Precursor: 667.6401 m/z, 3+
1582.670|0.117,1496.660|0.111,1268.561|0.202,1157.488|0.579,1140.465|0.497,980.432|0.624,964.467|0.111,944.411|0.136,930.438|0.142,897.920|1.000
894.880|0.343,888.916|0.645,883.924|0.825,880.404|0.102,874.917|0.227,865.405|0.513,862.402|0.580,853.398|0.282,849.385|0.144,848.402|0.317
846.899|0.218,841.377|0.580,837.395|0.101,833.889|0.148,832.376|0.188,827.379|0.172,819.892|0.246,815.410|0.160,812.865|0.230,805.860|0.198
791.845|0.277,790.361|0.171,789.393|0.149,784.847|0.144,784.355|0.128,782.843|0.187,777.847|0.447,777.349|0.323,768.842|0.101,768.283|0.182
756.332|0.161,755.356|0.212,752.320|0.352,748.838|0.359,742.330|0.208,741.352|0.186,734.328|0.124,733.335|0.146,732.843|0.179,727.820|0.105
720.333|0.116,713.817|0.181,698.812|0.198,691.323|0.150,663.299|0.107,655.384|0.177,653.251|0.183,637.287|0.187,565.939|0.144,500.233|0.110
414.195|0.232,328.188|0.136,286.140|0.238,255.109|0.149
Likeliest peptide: LVDGDHDIDC(cam)KIDGIGAMG
How sure: very strong
Chemical formula: C82H133N23O31S2 | Theoretical neutral mass: 1999.8979 Da | Backbone bonds with an ion: 16 of 18 | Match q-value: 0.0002 | Source protein: Protein YjdM (MXAN_6155, Q1CZ87) | Position in protein: 86-104 | Organism: Myxococcus xanthus | Observed mass: 1999.898 Da | Order not shown by the fragments: G4-D5, M18-G19
Interpreted peaks: 286.140 (IDG internal) | 328.188 (b3) | 500.233 (b5) | 637.287 (b6) | 691.323 (b12++) | 742.330 (y14-H2O++) | 748.838 (b13++) | 752.320 (b7) | 768.842 (b14-NH3++) | 777.349 (b14++) | 777.847 (b14++ iso1) | 833.889 (b15++) | 853.398 (b16-H2O++) | 862.402 (b16++) | 865.405 (b8) | 888.916 (b17-H2O++) | 894.880 (y17++) | 897.920 (b17++) | 944.411 (y18++) | 980.432 (b9) | 1140.465 (b10) | 1268.561 (b11) | 1496.660 (b13)

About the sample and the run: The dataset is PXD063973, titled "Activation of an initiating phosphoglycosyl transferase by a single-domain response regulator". Origin (species): Myxococcus xanthus DK 1622. Recorded for this sample: strain: DK1622 background; material: cells. Proteolysis: trypsin. The instrument in this experiment was Orbitrap Exploris 480; ions were fragmented by HCD.